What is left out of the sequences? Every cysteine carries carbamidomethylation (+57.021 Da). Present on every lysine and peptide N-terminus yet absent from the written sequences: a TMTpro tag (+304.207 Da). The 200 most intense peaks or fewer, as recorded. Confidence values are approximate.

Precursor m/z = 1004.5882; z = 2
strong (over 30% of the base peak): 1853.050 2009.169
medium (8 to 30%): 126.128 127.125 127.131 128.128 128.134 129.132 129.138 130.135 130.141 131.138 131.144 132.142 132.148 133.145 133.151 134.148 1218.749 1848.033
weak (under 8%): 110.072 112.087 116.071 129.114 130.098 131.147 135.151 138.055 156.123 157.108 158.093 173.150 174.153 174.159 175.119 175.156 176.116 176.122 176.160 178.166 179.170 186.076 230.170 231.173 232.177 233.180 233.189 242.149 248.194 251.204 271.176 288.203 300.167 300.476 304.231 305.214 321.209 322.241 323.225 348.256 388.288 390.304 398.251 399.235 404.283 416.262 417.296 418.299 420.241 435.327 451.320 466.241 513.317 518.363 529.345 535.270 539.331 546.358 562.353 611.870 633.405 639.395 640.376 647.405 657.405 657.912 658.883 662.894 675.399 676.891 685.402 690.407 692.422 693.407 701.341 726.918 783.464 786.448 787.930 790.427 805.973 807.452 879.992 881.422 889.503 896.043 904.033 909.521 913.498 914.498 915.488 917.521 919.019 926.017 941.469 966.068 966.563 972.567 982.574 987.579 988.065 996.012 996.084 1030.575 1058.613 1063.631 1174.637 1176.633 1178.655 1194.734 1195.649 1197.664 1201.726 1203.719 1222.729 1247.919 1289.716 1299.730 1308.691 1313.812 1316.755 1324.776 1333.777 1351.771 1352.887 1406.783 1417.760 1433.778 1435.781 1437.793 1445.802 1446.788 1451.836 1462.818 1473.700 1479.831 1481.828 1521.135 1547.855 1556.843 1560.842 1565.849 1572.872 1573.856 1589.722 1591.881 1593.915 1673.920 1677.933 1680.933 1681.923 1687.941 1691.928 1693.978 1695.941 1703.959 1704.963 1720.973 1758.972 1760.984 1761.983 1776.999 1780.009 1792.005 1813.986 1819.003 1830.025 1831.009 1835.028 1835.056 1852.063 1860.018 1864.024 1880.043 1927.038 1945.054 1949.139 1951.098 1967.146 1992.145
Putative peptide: LQEDKEQIQLR (0.99)
PTMs: only the fixed ones; Elemental formula: C75[13C]14H152N20[15N]4O27; Precursor mass error: +0.4 ppm; Measured neutral mass: 2007.162 Da; Order not fixed by the main ion series: none
Peak assignments: 112.087 = R-NH3 immonium, 126.128 = tag reporter, 127.125 = tag reporter, 127.131 = tag reporter, 128.128 = tag reporter, 128.134 = tag reporter, 129.114 = R immonium, 129.132 = tag reporter, 129.138 = tag reporter, 130.135 = tag reporter, 130.141 = tag reporter, 131.138 = tag reporter, 131.144 = tag reporter, 131.147 = tag reporter, 132.142 = tag reporter, 132.148 = tag reporter, 133.145 = tag reporter, 133.151 = tag reporter, 134.148 = tag reporter, 135.151 = tag reporter, 157.108 = y1-H2O, 158.093 = y1-NH3, 175.119 = y1, 176.122 = y1 isotope, 271.176 = y2-NH3, 288.203 = y2, 305.214 = intact tag, 390.304 = a1, 398.251 = y3-H2O, 399.235 = y3-NH3, 416.262 = y3, 418.299 = b1, 518.363 = a2, 529.345 = y4, 546.358 = b2, 611.870 = b5++, 640.376 = y5-NH3, 647.405 = a3, 657.405 = y5, 658.883 = y8-NH3++, 675.399 = b3, 690.407 = internal-KEQ, 786.448 = y6, 790.427 = b4, 996.084 = precursor-NH3++, 1194.734 = a5, 1201.726 = y7-NH3, 1218.749 = y7, 1222.729 = b5, 1316.755 = y8-NH3, 1333.777 = y8, 1351.771 = b6, 1445.802 = y9-NH3, 1451.836 = a7, 1462.818 = y9, 1479.831 = b7, 1572.872 = y10-H2O, 1573.856 = y10-NH3, 1703.959 = b9-NH3, 1704.963 = b9-NH3 isotope, 1720.973 = b9

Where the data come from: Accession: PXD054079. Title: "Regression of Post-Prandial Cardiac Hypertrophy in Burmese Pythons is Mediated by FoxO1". Sampled organism(s): Python bivittatus. Conditions of this sample: material: heart ventricle tissue; mixed: pooled feeding timepoints (TMT multiplex). Proteolysis was carried out with trypsin. Spectra from Q Exactive HF-X. These are deconvoluted peaks, so an ion of higher charge, the precursor included, can appear at its 1+ m/z.